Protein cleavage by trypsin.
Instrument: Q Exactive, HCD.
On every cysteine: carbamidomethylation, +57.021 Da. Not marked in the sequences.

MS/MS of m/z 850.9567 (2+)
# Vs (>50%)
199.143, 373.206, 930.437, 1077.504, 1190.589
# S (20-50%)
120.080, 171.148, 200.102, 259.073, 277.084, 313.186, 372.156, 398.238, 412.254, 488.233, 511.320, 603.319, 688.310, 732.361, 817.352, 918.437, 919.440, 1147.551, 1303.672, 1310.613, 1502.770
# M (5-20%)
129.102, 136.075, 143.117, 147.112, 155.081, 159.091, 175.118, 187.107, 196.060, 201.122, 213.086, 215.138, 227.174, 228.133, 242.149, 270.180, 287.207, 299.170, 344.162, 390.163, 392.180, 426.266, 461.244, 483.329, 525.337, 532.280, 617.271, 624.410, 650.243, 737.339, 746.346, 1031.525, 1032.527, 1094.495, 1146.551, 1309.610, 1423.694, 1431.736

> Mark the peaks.
imm F at 120.080, y1-18 at 129.102, y1 at 147.112, a2 at 171.148, b2 at 199.143, int. AQ at 200.102, int. DP at 213.086, int. LL at 227.174, int. QL at 242.149, b3 at 270.180, int. VAQ at 299.170, int. AQL at 313.186, y3 at 373.206, b4 at 398.238, int. VAQL at 412.254, int. AQLL at 426.266, a5 at 483.329, y4 at 488.233, b5 at 511.320, y5 at 617.271, b6 at 624.410, y6 at 688.310, y7 at 817.352, y8 at 930.437, y9 at 1077.504, y10 at 1190.589, y11 at 1303.672, y12 at 1431.736, y13 at 1502.770

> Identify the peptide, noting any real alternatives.
VVAQLLFLEAEDPEK
Chance of being right: 99%
Looks chimeric with: EM[Oxidation]IYDLWEAATGQR/2 at m/z 849.89, with y1 at 175.118, b2 at 277.084, y4 at 461.244, y5 at 532.280, y6 at 603.319, y7 at 732.361, y8 at 918.437, y9 at 1031.525, y10 at 1146.551, y11 at 1309.610